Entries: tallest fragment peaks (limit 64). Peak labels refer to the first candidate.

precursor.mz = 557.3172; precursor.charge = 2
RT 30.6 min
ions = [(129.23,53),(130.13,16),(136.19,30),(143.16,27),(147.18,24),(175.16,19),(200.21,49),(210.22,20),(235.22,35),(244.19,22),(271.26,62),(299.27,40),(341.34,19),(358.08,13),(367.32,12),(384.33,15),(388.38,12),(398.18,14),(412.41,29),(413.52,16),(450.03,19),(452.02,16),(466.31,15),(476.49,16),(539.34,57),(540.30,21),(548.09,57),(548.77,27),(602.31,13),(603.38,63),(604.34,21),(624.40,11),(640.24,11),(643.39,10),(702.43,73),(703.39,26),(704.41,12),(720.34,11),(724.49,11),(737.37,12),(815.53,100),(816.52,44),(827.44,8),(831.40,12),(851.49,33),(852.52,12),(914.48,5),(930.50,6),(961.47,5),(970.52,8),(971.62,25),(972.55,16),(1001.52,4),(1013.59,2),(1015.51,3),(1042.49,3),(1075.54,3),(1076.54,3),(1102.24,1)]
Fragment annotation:
147.18	y1
603.38	y6
702.43	y7
815.53	y8
914.48	y9
971.62	y10
143.16	b2
200.21	b3
299.27	b4
412.41	b5
129.23	y1-H2O
851.49	b10-NH3
271.26	a4
384.33	a5
548.09	prec-H2O++
604.34	y6 13C
703.39	y7 13C
816.52	y8 13C
852.52	b10-NH3 13C
972.55	y10 13C
Sequence: AAGVLVGDNAVK
Est. probability: 99%
Calculated mass: 1112.6190 Da
Precursor mass error: +0.8 ppm
Matched intensity: 59%
Backbone bonds with an ion: 6 of 11
From protein: Late embryogenesis abundant (LEA) hydroxyproline-rich glycoprotein family (F22O6_150, Q9SVC8)
Order not shown by the fragments: G7-V11

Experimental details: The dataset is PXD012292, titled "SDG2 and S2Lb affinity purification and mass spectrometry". Sampled organism(s): Arabidopsis thaliana. Conditions of this sample: material: seedlings; time: 10 days old. The peptides result from digestion with trypsin. Data were collected on Orbitrap Fusion. MS2 resolution: low (0.5 m/z tolerance).